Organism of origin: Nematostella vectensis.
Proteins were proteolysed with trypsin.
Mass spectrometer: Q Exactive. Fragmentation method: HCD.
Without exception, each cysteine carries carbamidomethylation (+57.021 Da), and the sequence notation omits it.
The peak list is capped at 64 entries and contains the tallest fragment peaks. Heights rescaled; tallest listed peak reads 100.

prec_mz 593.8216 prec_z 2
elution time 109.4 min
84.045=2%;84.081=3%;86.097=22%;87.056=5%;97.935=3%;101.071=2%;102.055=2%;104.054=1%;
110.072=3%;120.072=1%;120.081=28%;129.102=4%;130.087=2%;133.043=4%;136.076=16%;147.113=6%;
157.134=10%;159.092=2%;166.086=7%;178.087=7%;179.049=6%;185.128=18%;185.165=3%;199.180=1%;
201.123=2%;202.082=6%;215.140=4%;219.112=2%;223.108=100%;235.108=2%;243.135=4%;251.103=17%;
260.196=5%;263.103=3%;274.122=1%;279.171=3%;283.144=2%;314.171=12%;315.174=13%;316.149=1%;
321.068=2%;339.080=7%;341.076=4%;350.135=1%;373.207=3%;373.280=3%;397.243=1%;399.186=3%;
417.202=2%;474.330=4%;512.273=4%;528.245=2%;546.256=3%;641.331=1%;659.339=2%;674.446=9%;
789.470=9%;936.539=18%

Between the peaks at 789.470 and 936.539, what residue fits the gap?
Observed 147.069, residue mass 147.068, matched to phenylalanine (F).

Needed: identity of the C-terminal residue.
K, that is, lysine.

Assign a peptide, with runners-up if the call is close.
SYFDSLTILK
Certainty: firm, 99%

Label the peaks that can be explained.
84.081 is Imm-K-NH3; 86.097 is Imm-L/I; 120.081 is Imm-F; 129.102 is y1-H2O; 130.087 is y1-NH3; 136.076 is Imm-Y; 147.113 is y1; 201.123 is internal-SL; 215.140 is internal-LT; 223.108 is a2; 235.108 is internal-FD-CO; 251.103 is b2; 260.196 is y2; 263.103 is internal-FD; 316.149 is internal-DSL; 350.135 is internal-FDS; 373.280 is y3; 474.330 is y4; 674.446 is y6; 789.470 is y7; 936.539 is y8